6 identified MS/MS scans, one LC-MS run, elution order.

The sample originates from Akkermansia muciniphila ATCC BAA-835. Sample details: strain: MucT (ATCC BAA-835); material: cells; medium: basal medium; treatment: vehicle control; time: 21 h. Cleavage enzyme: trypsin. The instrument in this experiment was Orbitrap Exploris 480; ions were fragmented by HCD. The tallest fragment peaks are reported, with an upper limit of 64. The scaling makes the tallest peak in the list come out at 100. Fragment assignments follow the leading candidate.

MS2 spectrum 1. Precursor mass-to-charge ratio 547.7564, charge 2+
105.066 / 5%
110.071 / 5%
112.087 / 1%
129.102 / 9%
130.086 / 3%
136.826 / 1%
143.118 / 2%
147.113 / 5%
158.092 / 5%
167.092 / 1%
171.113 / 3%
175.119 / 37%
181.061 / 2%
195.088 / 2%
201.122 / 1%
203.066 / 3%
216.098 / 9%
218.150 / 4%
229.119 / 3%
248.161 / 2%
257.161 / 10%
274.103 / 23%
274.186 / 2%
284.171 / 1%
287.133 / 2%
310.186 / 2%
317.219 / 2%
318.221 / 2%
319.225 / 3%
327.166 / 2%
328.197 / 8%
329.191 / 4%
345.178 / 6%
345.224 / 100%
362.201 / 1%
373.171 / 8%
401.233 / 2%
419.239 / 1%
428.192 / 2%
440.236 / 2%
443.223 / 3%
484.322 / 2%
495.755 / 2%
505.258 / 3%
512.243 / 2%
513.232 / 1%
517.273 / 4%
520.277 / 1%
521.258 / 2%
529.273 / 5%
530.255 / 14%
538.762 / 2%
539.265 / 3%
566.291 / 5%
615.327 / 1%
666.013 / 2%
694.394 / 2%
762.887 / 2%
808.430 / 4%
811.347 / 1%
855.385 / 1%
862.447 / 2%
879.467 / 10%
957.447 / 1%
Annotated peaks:
129.102  y(1)-H2O+
110.071  immonium H
147.113  y(1)+
130.086  y(1)-NH3+
957.447  y(8)+
284.171  y(2)+
811.347  b(7)+
Proposed peptide: HCDVNIEHK
Match confidence: probable, 90%
Other candidates: none

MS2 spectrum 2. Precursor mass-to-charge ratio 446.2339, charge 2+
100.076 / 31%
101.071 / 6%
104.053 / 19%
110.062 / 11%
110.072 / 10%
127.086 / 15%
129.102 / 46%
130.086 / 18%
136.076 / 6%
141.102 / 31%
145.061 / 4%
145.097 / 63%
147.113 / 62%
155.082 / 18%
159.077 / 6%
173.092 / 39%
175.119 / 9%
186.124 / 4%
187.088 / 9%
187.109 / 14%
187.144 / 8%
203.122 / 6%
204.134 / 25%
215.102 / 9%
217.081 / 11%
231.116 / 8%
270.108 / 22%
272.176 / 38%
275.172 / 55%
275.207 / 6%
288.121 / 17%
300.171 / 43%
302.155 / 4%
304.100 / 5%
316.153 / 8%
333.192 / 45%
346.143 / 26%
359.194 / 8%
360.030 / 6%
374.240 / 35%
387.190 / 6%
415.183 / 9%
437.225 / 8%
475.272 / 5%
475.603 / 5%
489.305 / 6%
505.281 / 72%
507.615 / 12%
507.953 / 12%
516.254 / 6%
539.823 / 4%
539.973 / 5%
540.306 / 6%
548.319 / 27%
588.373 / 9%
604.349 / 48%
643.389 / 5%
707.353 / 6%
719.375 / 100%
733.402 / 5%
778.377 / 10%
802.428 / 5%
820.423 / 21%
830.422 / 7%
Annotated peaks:
719.375  y(7)+
505.281  y(5)+
145.097  a(2)+
147.113  y(1)+
275.172  y(3)+
604.349  y(6)+
129.102  y(1)-H2O+
173.092  b(2)+
374.240  y(4)+
346.143  int(DVM)
204.134  y(2)+
270.108  b(3)-H2O+
820.423  y(8)+
104.053  immonium M
155.082  b(2)-H2O+
130.086  y(1)-NH3+
288.121  b(3)+
187.109  y(2)-NH3+
217.081  int(TD)
215.102  int(DV)
231.116  int(VM)
437.225  parent-H2O++
316.153  int(TDV)
359.194  a(4)+
203.122  int(VM-CO)
387.190  b(4)+
302.155  int(MVA)
186.124  y(2)-H2O+
Proposed peptide: ATDVMVAGK
Match confidence: secure, 99%
Other candidates: none

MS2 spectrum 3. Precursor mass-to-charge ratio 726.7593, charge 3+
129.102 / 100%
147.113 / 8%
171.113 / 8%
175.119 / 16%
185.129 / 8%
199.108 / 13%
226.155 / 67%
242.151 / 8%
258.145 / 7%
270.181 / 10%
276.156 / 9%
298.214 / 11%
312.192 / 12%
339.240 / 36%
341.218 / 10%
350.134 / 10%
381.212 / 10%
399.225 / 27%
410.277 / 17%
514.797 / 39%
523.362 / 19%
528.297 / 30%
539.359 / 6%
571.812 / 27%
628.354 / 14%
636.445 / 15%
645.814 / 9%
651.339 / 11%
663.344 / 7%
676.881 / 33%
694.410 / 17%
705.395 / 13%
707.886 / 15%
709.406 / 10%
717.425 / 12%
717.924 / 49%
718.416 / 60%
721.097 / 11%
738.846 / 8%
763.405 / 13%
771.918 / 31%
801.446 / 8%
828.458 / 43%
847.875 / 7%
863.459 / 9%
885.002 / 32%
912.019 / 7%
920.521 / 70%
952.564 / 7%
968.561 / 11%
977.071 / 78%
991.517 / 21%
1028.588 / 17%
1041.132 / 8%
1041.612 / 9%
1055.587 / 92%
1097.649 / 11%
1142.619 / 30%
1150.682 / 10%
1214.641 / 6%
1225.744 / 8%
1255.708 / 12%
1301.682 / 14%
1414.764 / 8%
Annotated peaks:
129.102  y(1)-H2O+
977.071  y(18)++
920.521  y(17)++
226.155  b(2)+
828.458  y(15)++
514.797  y(9)++
339.240  b(3)+
885.002  y(16)++
771.918  y(14)++
523.362  b(5)+
1028.588  y(9)+
694.410  y(19)+++
410.277  b(4)+
636.445  b(6)+
707.886  y(13)++
1301.682  y(12)+
763.405  y(14)-NH3++
298.214  int(IAL)
651.339  y(12)++
1150.682  b(11)+
276.156  y(2)+
801.446  y(7)+
147.113  y(1)+
1414.764  y(13)+
242.151  int(IQ)
185.129  int(IA)
258.145  y(2)-H2O+
1214.641  y(11)+
Proposed peptide: PKIALIQLSADARPSVNKEK
Match confidence: secure, 99%
Other candidates: none
Probable co-eluting peptide: DYALGATVTASQTR (2+), giving y(1)+ 175.119, b(3)+ 350.134, y(6)+ 663.344, y(8)+ 863.459, y(10)+ 991.517

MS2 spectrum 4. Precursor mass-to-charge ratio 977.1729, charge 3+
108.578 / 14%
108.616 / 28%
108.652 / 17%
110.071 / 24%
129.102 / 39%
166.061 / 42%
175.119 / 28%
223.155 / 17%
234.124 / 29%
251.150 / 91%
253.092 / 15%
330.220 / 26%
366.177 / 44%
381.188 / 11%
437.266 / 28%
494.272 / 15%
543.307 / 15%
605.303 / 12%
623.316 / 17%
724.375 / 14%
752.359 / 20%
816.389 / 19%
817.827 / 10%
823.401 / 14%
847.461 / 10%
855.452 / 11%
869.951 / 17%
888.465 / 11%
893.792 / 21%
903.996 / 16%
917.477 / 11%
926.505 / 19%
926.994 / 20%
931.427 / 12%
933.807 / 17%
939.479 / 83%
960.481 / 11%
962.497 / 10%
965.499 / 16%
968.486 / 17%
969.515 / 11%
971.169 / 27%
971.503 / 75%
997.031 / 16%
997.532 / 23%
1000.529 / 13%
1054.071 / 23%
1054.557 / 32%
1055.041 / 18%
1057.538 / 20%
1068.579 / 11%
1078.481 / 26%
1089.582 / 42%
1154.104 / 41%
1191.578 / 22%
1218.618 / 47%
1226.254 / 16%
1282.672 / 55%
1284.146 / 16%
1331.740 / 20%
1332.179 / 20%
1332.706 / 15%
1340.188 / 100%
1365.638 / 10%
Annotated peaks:
1340.188  y(22)++
251.150  b(2)+
939.479  y(23)+++
971.503  parent-NH3+++
1282.672  y(21)++
1218.618  y(20)++
366.177  b(3)+
1089.582  y(18)++
1154.104  y(19)++
437.266  y(7)++
175.119  y(1)+
971.169  parent-H2O+++
330.220  y(5)++
110.071  immonium H
997.532  y(16)++ isotope
893.792  y(22)+++
752.359  b(6)+
223.155  a(2)+
623.316  b(5)+
997.031  y(16)++
903.996  y(15)++
253.092  int(HD)
494.272  b(4)+
543.307  y(9)++
823.401  b(7)+
605.303  b(5)-H2O+
381.188  int(HDK)
855.452  y(21)+++
1068.579  y(9)-NH3+
Proposed peptide: IHDKEEANWNFFLSLPDVDRTKVR
Match confidence: secure, 99%
Other candidates: none

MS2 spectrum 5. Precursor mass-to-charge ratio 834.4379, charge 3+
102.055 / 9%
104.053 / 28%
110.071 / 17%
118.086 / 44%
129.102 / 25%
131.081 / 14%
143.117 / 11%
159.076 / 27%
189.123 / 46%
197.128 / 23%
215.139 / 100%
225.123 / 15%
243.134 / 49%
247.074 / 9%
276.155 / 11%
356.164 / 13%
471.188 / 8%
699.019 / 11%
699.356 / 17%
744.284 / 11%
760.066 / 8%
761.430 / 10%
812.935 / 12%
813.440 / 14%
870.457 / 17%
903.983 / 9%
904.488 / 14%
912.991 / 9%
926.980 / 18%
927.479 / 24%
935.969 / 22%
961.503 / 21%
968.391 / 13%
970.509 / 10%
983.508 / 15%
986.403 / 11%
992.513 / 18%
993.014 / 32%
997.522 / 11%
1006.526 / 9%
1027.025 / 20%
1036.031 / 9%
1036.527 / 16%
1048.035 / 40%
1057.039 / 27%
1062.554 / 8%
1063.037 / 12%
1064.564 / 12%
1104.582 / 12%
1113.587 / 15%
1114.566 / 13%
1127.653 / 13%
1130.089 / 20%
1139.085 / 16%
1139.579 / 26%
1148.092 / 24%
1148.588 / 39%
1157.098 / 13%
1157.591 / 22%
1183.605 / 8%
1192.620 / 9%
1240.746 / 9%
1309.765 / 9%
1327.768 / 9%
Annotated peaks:
215.139  a(2)+
243.134  b(2)+
189.123  y(2)+
118.086  y(1)+
1048.035  b(20)-H2O++
1148.588  b(22)-NH3++
993.014  b(19)++ isotope
104.053  immonium M
159.076  int(SA)
1057.039  b(20)++
1148.092  b(22)-H2O++
935.969  b(18)++
1157.591  b(22)++ isotope
1130.089  y(22)++
992.513  b(19)++
110.071  immonium H
1113.587  b(21)++
225.123  b(2)-H2O+
983.508  b(19)-H2O++
131.081  int(SA-CO)
1157.098  b(22)++
968.391  b(9)-H2O+
356.164  b(3)-H2O+
1064.564  y(21)++
1104.582  b(21)-H2O++
986.403  b(9)+
276.155  y(3)+
102.055  a(1)+
1192.620  b(23)++
247.074  int(MD)
471.188  b(4)-H2O+
1183.605  b(23)-H2O++
Proposed peptide: ELMDCGLSHPLKPGHVGVLELSAV
Match confidence: probable, 90%
Other candidates: none

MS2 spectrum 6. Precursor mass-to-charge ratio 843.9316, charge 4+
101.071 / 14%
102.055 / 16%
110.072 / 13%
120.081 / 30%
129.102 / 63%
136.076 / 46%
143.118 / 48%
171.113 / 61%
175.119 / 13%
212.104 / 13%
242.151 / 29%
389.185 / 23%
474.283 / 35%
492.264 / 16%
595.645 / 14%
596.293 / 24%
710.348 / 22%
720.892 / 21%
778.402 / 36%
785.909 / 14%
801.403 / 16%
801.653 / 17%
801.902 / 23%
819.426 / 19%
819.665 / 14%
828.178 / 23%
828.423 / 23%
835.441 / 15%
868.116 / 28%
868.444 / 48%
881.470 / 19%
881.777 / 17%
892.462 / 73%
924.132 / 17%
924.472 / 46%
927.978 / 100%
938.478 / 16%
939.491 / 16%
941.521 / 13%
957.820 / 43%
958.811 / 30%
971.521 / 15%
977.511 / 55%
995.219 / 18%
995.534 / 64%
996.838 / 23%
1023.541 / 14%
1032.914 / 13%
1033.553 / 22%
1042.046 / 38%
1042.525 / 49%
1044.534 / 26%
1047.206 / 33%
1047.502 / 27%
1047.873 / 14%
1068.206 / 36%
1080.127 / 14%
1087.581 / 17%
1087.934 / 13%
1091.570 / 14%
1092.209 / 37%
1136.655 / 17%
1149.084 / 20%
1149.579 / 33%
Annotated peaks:
927.978  y(15)++
892.462  y(14)++
171.113  b(2)+
977.511  y(16)++
143.118  a(2)+
924.472  y(23)+++ isotope
957.820  y(24)+++
1042.046  y(17)++
778.402  y(12)++
1068.206  y(27)+++
474.283  y(3)+
1149.579  y(19)++ isotope
242.151  b(3)+
1044.534  y(26)+++
596.293  b(11)++
801.902  y(27)++++ 2nd isotope
389.185  b(4)+
710.348  b(13)++
720.892  y(11)++
1149.084  y(19)++
801.653  y(27)++++ isotope
924.132  y(23)+++
492.264  y(7)++
102.055  immonium E
801.403  y(27)++++
1091.570  y(18)++
110.072  immonium H
175.119  y(1)+
Proposed peptide: VAAM[Oxidation]LTELCKDVEVAVEDISKETRHDLWR
Match confidence: secure, 99%
Other candidates: none